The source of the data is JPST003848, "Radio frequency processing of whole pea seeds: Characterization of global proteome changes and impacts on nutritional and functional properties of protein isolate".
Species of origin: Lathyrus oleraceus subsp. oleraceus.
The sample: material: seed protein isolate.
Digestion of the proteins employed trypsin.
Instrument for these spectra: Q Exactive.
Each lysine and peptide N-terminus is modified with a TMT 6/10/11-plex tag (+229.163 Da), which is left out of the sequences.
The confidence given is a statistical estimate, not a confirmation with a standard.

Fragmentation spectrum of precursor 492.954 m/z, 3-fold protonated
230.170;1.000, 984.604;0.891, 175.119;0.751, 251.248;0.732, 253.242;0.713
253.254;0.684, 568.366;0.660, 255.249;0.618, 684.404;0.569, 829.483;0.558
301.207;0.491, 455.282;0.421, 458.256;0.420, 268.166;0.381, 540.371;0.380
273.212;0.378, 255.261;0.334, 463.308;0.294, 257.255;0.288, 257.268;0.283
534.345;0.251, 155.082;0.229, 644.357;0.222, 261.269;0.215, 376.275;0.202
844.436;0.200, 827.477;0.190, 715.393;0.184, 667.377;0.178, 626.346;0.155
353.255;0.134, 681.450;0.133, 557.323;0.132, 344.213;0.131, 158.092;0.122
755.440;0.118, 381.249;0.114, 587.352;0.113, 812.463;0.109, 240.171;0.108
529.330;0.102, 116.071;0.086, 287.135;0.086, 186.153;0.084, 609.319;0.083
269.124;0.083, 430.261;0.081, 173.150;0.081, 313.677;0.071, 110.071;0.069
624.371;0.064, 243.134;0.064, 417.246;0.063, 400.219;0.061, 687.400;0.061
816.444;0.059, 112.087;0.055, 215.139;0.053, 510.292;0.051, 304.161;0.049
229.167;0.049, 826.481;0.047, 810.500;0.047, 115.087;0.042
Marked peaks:
- 376.28: y1
- 463.31: y2
- 534.35: y3
- 417.25: y6++
- 344.21: b1
- 458.26: b2
- 557.32: b3
- 644.36: b4
- 715.39: b5
- 844.44: b6
- 626.35: b4-H2O
- 430.26: a2
- 529.33: a3
- 687.40: a5
- 816.44: a6
- 230.17: cleaved tag
Candidate peptides:
#1 NNVSAEVASK - 0.99
Monoisotopic mass: 1475.8350 Da | Share of listed intensity explained: 23% | Backbone bonds with an ion: 9 of 9 | Protein match: Triosephosphate isomerase, chloroplastic (KIW84_031555, A0A9D5B0R7) | Protein positions: 250-259 | Species: Pisum sativum | Observed mass: 1475.840 Da | Order not shown by the fragments: none